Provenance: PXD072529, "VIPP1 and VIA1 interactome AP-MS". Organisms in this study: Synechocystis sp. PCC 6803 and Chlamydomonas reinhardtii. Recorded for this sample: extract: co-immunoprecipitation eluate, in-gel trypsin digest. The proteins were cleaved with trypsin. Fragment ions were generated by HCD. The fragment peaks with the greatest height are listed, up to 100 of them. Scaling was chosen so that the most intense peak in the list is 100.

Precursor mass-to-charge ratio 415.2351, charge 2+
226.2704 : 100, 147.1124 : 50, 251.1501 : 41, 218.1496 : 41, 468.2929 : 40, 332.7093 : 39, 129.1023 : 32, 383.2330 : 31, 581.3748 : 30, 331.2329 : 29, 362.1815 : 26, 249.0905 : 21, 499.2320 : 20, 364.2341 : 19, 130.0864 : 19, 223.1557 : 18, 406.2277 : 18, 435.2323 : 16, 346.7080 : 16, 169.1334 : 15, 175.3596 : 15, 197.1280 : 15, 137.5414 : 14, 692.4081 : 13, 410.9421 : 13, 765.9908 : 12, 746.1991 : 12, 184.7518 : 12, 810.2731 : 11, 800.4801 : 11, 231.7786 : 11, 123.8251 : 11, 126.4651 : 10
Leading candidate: M[+15.9949]TIHIAK
Match confidence: 0.99
Calculated mass: 828.4528 Da; Error: +3.5 ppm; Matched intensity: 59%; Bond coverage: 5 of 6
Annotated peaks: 147.1124 y1+ | 251.1501 int. IH | 218.1496 y2+ | 468.2929 y4+ | 332.7093 y6-H2O++ | 129.1023 y1-H2O+ | 383.2330 parent-CH4SO++ | 581.3748 y5+ | 331.2329 y3+ | 249.0905 b2+ | 499.2320 b4+ | 364.2341 int. IHI | 130.0864 y1-NH3+ | 223.1557 int. IH-CO | 406.2277 parent-H2O++ | 435.2323 b4-CH4SO+